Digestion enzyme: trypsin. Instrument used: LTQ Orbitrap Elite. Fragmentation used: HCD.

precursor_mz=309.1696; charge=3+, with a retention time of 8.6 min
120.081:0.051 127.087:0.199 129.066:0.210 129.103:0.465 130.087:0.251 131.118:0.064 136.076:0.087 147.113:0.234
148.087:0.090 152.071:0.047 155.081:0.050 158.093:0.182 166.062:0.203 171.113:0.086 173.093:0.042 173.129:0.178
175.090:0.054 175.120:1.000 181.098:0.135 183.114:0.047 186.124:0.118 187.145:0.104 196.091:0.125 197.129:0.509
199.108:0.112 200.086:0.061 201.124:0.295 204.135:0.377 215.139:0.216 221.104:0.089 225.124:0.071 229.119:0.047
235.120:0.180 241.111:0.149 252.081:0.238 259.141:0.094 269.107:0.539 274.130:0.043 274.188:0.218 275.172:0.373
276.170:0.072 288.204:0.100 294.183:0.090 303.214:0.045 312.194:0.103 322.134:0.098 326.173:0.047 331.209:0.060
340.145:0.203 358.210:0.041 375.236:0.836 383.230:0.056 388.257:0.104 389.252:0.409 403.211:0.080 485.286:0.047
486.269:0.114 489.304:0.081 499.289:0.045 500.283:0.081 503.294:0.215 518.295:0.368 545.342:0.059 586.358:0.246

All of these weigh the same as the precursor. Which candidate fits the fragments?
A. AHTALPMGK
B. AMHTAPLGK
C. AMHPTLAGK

Answer: C (AMHPTLAGK).

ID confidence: 99%
Peaks accounted for: y1-H2O+ (129.103); y2+ (204.135); y3+ (275.172); y1-NH3+ (130.087); y6+ (586.358); y1+ (147.113); b3+ (340.145); y2-H2O+ (186.124); y4+ (388.257); b3-H2O+ (322.134); y5+ (489.304); a2+ (175.090); b6++ (326.173)